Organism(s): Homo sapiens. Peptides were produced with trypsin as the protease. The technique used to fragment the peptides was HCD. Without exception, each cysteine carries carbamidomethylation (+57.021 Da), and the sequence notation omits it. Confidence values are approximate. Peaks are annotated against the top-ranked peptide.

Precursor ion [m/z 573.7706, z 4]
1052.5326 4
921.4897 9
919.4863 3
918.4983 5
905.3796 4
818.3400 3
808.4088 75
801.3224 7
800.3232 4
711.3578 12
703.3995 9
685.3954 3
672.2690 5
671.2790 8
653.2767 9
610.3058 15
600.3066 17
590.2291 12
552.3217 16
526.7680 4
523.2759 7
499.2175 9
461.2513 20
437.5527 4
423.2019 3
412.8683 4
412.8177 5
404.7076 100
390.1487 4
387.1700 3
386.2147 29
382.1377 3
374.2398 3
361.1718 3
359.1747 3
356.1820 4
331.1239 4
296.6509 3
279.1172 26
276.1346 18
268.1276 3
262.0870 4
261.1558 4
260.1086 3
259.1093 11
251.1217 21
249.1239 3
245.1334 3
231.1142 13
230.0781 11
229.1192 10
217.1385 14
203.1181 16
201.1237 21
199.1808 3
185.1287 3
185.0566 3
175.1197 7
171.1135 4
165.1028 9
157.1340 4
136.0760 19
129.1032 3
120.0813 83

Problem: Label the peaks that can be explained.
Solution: 175.1197: y1, 386.2147: y3, 523.2759: y4, 610.3058: y5, 711.3578: y6, 356.1820: y6^2, 808.4088: y7, 404.7076: y7^2, 921.4897: y8, 461.2513: y8^2, 1052.5326: y9, 526.7680: y9^2, 600.3066: y10^2, 230.0781: b2, 331.1239: b3, 590.2291: b5, 818.3400: b7, 296.6509: y5-H2O^2, 671.2790: b6-H2O, 672.2690: b6-NH3, 800.3232: b7-H2O, 801.3224: b7-NH3, 201.1237: internal-VE-CO, 217.1385: internal-ML-CO, 229.1192: internal-VE, 245.1334: internal-ML, 251.1217: internal-FM-CO, 260.1086: internal-CV, 262.0870: internal-TC, 276.1346: internal-FQ, 279.1172: internal-FM, 359.1747: internal-CVV, 423.2019: internal-FQF, 120.0813: immonium F

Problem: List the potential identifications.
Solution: DNTCVVEFQFMLPTSHPNR
Probability correct: 0.99

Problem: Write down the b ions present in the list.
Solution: b2, b3, b5 and b7.

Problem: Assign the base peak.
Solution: m/z 404.7076 is due to y7^2, that is, the last 7 residues (PTSHPNR), charge 2+.

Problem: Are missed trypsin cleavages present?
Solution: Missed cleavages: none.